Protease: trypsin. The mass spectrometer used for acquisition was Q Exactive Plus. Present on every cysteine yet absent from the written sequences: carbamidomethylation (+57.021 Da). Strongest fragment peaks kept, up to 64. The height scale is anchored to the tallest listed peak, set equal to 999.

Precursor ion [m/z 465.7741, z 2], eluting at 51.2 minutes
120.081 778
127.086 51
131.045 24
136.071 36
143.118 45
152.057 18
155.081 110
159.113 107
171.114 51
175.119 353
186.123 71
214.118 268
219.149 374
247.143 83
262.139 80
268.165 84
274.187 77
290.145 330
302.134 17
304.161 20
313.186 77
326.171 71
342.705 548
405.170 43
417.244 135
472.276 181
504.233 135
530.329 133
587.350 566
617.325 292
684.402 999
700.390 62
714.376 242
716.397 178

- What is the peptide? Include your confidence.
  * VFPGLLER: 99%

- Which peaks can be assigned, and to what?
  684.40 is y_6; 120.08 is imm. F; 587.35 is y_5; 342.71 is y_6 2+; 219.15 is a_2; 175.12 is y_1; 417.24 is y_3; 530.33 is y_4; 155.08 is int. PG; 268.17 is int. PGL; 247.14 is b_2; 127.09 is int. PG-CO; 171.11 is int. GL; 143.12 is int. GL-CO; 304.16 is y_2

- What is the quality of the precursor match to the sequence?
  We calculate m/z 465.7740, so the error is +0.2 ppm.

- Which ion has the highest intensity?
  That's y_6 at m/z 684.402, in other words the last 6 residues (PGLLER), charge 1+.

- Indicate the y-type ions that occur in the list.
  y1, y2, y3, y4, y5 and y6.